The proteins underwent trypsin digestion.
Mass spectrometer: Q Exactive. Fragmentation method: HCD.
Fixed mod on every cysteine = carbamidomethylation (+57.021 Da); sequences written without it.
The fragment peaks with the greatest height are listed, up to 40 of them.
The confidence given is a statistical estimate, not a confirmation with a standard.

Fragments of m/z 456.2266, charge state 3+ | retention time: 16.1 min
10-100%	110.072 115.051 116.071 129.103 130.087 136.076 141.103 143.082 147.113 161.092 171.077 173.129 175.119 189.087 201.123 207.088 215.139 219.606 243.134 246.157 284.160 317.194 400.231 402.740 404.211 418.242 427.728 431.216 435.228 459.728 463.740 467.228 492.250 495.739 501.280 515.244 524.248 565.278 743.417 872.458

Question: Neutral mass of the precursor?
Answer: 1365.658 Da, the result of (m/z minus 1.00728) times 3.

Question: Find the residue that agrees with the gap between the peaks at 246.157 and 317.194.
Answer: The gap is 71.037, which matches alanine (A), residue mass 71.037.

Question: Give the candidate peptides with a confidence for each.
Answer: TSIEEK[+114.0429]M[+15.9949]TAAR - confident, 99%

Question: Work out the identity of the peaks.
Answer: 175.119 = y1+, 246.157 = y2+, 317.194 = y3+, 418.242 = y4+, 565.278 = y5+, 404.211 = y6++, 189.087 = b2+, 431.216 = b4+, 400.231 = y4-H2O+, 501.280 = y5-CH4SO+, 743.417 = y6-CH4SO+, 872.458 = y7-CH4SO+, 459.728 = y7-H2O++, 524.248 = y8-H2O++, 171.077 = b2-H2O+, 284.160 = b3-H2O+, 161.092 = a2+, 143.082 = AA internal, 173.129 = SI-CO internal, 201.123 = SI internal, 215.139 = IE-CO internal, 243.134 = IE internal

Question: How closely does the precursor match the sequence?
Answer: By calculation the m/z is 456.2259, which means an error of +1.6 ppm.

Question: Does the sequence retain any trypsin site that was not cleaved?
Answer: No site was missed.